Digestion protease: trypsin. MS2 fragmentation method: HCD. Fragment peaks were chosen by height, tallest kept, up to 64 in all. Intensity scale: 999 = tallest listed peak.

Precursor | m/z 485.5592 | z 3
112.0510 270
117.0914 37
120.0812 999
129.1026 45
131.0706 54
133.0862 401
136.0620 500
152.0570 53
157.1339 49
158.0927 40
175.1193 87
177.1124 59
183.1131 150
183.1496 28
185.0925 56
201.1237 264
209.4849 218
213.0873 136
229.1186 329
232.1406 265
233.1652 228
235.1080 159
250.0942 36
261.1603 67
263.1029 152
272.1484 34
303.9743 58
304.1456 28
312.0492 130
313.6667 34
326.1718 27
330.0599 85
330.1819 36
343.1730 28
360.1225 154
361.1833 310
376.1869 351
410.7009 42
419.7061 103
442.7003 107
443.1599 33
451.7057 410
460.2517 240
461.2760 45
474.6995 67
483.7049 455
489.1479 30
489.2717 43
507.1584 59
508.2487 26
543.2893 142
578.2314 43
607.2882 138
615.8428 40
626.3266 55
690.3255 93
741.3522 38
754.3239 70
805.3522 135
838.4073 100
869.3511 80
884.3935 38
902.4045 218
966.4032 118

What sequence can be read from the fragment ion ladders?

Precursor: m/z 485.5592; charge: 3+; neutral mass: 1453.656 Da.

y ions read from the C-terminal end; the starting point is water plus a proton (19.018):
y1 175.1193: +156.1015 = R
y2 232.1406: +57.0213 = G
y3 361.1833: +129.0427 = E
y4 460.2517: +99.0684 = V
y5 607.2882: +147.0365 = M(+15.99)
y6 754.3239: +147.0357 = M(+15.99)
y7 869.3511: +115.0272 = D
y8 966.4032: +97.0521 = P
MH+ exceeds the last y ion by 488.26, corresponding to a gap that this step does not resolve

b ions in order from the N-terminus, measured from a proton (1.007):
b2 229.1186: +228.1113 = possibly D + L/I, or E + V, or M + P
b3 376.1869: +147.0683 = F
b4 489.2717: +113.0848 = L/I

Partial sequence: <228.1113>FLPDM[+15.9949]M[+15.9949]VEGR. Leu and Ile weigh the same, so both are written L.

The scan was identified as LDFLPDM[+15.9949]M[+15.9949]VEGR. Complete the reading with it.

The gap of 228.1113 is LD, calculated 228.111.
The peptide's calculated mass is 1453.658 Da.

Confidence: 99%
Ions assigned: 175.12 y1; 232.14 y2; 361.18 y3; 460.25 y4; 607.29 y5; 304.15 y5^2; 754.32 y6; 869.35 y7; 966.40 y8; 483.70 y8^2; 229.12 b2; 376.19 b3; 489.27 b4; 158.09 y1-NH3; 343.17 y3-H2O; 543.29 y5-CH4SO; 272.15 y5-CH4SO^2; 690.33 y6-CH4SO; 805.35 y7-CH4SO; 902.40 y8-CH4SO; 451.71 y8-CH4SO^2; 474.70 y8-H2O^2; 201.12 a2; 461.28 a4; 185.09 int PD-CO; 213.09 int PD; 233.17 int FL-CO; 235.11 int DF-CO; 261.16 int FL; 263.10 int DF; 326.17 int LPD; 360.12 int PDM[+15.9949]; 507.16 int PDM[+15.9949]M[+15.9949]; 120.08 Imm-F